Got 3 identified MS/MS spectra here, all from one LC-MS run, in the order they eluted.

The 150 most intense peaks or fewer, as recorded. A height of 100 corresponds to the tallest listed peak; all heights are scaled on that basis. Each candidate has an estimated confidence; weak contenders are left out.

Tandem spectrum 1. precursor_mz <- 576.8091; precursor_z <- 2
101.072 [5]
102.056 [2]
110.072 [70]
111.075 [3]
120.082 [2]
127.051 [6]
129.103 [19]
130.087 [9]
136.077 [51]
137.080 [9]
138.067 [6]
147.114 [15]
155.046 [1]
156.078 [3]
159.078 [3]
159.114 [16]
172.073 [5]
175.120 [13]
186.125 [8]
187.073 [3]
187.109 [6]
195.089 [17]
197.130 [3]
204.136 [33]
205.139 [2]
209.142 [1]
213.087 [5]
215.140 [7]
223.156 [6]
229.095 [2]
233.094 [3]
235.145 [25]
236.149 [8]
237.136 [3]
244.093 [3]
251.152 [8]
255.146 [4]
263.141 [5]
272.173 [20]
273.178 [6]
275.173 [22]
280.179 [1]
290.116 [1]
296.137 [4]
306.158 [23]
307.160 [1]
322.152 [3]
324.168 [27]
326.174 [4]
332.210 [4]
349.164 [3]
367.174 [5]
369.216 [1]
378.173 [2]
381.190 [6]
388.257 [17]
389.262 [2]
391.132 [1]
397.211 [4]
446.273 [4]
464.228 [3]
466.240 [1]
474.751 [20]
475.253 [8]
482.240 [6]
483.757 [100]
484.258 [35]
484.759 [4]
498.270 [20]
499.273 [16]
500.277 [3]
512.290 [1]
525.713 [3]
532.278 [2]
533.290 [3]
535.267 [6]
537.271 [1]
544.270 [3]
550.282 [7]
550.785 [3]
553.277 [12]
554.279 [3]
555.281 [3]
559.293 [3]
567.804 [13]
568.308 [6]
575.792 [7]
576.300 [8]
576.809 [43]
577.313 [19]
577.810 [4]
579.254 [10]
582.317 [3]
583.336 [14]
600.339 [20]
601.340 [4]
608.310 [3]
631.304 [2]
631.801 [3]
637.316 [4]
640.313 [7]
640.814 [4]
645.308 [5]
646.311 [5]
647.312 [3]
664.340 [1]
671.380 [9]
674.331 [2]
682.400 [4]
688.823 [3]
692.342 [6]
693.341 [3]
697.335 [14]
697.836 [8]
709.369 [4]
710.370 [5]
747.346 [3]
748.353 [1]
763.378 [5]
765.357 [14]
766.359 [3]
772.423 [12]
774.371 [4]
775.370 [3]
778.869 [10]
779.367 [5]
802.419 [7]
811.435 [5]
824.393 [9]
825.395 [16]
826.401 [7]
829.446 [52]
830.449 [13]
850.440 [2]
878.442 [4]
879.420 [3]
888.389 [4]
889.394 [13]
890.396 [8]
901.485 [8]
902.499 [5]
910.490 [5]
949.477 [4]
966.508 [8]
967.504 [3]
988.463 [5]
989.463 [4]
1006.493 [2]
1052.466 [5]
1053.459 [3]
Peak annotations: 147.11 y1, 204.14 y2, 275.17 y3, 388.26 y4, 600.34 y6, 671.38 y7, 772.42 y8, 829.45 y9, 966.51 y10, 483.76 y10^2, 533.29 y11^2, 187.11 b2, 324.17 b3, 381.19 b4, 482.24 b5, 553.28 b6, 765.36 b8, 878.44 b9, 949.48 b10, 1006.49 b11, 129.10 y1-18, 130.09 y1-17, 186.13 y2-18, 811.44 y9-18, 474.75 y10-18^2, 306.16 b3-18, 464.23 b5-18, 535.27 b6-18, 747.35 b8-18, 466.24 b10-18^2, 159.11 a2, 567.80 p-18^2, 576.81 p^2, 159.08 GT internal, 195.09 HG internal, 209.14 VH-28 internal, 213.09 PD internal, 237.14 VH internal, 296.14 HGT internal, 326.17 PDI internal, 367.17 HGTA internal, 397.21 APDI internal, 110.07 imm(H), 111.08 imm(H) 13C, 205.14 y2 13C, 307.16 b3-18 13C, 389.26 y4 13C, 475.25 y10-18^2 13C, 484.26 y10^2 13C, 484.76 y10^2 13C2, 554.28 b6 13C, 568.31 p-18^2 13C, 577.31 p^2 13C, 577.81 p^2 13C2, 601.34 y6 13C, 748.35 b8-18 13C, 766.36 b8 13C, 830.45 y9 13C, 967.50 y10 13C
Proposed peptides:
  SVHGTAPDIAGK (very high, 99%)

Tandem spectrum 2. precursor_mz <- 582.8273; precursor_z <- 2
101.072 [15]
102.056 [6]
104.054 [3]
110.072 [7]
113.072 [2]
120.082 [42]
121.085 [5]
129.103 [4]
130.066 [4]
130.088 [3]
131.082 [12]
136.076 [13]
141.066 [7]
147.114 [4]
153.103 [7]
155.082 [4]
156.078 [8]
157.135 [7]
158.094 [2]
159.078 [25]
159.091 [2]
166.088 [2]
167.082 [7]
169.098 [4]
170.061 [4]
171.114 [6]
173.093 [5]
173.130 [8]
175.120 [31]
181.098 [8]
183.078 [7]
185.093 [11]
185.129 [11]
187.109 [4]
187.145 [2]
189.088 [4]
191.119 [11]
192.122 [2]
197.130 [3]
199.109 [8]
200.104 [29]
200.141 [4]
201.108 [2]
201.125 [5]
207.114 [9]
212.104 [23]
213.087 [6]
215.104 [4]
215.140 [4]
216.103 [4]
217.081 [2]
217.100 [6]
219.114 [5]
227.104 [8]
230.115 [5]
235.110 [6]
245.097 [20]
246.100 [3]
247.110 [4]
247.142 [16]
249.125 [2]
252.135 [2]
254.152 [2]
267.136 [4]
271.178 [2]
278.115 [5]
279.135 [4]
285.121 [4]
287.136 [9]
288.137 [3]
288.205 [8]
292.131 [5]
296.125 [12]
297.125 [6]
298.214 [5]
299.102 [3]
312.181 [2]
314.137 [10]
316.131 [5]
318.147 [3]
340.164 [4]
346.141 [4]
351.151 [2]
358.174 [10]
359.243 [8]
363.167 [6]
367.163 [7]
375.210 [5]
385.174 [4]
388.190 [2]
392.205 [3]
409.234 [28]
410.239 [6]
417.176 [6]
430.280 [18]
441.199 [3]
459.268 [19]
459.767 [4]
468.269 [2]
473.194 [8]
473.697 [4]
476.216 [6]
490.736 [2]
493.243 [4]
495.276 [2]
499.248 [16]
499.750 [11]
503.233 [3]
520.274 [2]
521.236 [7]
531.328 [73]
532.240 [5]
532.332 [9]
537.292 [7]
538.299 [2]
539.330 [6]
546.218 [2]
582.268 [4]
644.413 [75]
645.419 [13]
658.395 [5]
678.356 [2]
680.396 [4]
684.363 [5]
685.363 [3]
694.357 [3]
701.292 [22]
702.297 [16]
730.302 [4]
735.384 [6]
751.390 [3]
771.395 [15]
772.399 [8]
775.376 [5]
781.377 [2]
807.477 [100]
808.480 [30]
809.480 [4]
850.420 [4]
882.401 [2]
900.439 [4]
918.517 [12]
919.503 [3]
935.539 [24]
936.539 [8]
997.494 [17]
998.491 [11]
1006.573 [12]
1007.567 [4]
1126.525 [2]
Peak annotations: 175.12 y1, 288.21 y2, 359.24 y3, 430.28 y4, 531.33 y5, 644.41 y6, 807.48 y7, 935.54 y8, 468.27 y8^2, 1006.57 y9, 159.08 b2, 230.12 b3, 358.17 b4, 521.24 b5, 158.09 y1-17, 271.18 y2-17, 918.52 y8-17, 459.27 y8-18^2, 495.28 y9-17^2, 141.07 b2-18, 212.10 b3-18, 340.16 b4-18, 503.23 b5-18, 131.08 a2, 493.24 a5, 155.08 TA-18 internal, 157.14 AL-28 internal, 173.09 TA internal, 185.13 AL internal, 187.15 IT-28 internal, 197.13 IT-18 internal, 200.10 AQ internal, 215.14 IT internal, 287.14 SAQ internal, 292.13 QY internal, 363.17 AQY internal, 101.07 imm(Q), 136.08 imm(Y), 201.11 AQ internal 13C, 288.14 SAQ internal 13C, 459.77 y8-18^2 13C, 532.33 y5 13C, 645.42 y6 13C, 808.48 y7 13C, 809.48 y7 13C2, 936.54 y8 13C
Proposed peptides:
  ASAQYITAALR (very high, 99%)
Probably mixed in: DPTAFSEPESFQPHR/3 at m/z 582.27, with 213.09 b2, 312.18 y2, 314.14 b3, 385.17 b4, 409.23 y3, 532.24 b5, 537.29 y4, 684.36 y5, 771.40 y6, 900.44 y7, 997.49 y8

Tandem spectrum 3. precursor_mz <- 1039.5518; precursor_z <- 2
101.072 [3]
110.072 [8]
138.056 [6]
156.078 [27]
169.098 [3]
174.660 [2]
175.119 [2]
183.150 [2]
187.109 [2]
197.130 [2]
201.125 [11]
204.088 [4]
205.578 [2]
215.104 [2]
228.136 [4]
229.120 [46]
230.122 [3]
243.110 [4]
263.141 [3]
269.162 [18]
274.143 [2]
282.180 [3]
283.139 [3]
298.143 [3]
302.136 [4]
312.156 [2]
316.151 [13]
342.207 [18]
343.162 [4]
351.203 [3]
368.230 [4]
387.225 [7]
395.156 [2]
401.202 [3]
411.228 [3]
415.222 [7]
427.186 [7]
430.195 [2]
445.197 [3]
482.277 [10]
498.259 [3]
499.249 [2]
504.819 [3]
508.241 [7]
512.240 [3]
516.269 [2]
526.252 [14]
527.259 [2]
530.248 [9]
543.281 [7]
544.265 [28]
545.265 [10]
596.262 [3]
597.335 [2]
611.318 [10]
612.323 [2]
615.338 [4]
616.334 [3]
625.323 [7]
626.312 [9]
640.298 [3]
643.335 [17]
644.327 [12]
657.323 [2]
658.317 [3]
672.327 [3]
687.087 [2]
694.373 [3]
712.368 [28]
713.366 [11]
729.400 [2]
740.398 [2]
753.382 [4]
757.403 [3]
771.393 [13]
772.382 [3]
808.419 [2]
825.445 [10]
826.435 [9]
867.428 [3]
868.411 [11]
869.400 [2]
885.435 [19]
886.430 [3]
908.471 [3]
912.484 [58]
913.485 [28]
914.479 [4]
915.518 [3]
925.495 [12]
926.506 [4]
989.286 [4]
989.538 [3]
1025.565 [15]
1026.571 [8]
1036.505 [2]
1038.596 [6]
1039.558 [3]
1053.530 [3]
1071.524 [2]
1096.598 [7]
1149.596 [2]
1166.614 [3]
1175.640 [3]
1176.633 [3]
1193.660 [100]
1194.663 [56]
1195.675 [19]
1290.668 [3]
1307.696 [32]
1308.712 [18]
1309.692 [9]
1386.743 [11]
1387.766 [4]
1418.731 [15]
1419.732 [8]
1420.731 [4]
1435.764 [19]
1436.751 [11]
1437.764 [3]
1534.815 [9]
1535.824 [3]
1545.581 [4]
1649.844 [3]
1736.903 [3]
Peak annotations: 156.08 y1, 269.16 y2, 368.23 y3, 482.28 y4, 611.32 y5, 712.37 y6, 825.45 y7, 912.48 y8, 1025.57 y9, 1096.60 y10, 1193.66 y11, 597.34 y11^2, 1307.70 y12, 1435.76 y13, 1534.82 y14, 1649.84 y15, 1736.90 y16, 925.50 y17^2, 229.12 b2, 342.21 b3, 544.27 b5, 643.34 b6, 771.39 b7, 885.44 b8, 1053.53 b10, 1166.61 b11, 808.42 y7-17, 1175.64 y11-18, 1290.67 y12-17, 1418.73 y13-17, 411.23 b4-18, 526.25 b5-18, 625.32 b6-18, 753.38 b7-18, 867.43 b8-18, 868.41 b8-17, 1036.51 b10-17, 1149.60 b11-17, 201.13 a2, 516.27 a5, 615.34 a6, 169.10 PA internal, 187.11 DV-28 internal, 215.10 DV internal, 228.14 VQ internal, 243.11 QN internal, 283.14 NPA internal, 298.14 LSD-18 internal, 302.14 SDV internal, 316.15 LSD internal, 343.16 DVQ internal, 415.22 LSDV internal, 430.20 SDVQ internal, 445.20 ELSD internal, 101.07 imm(Q), 110.07 imm(H), 230.12 b2 13C, 527.26 b5-18 13C, 545.27 b5 13C, 612.32 y5 13C, 713.37 y6 13C, 886.43 b8 13C, 913.49 y8 13C, 1026.57 y9 13C, 1176.63 y11-18 13C, 1194.66 y11 13C, 1195.68 y11 13C2, 1419.73 y13-17 13C, 1420.73 y13-17 13C2, 1535.82 y14 13C
Proposed peptides:
  VELSDVQNPAISITENVLH (very high, 99%)

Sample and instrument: Origin (species): Homo sapiens. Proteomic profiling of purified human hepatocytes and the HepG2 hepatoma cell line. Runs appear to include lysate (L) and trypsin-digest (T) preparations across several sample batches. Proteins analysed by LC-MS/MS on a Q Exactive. The sample: method: Q Exactive, LC-MS/MS. Fragmented by HCD.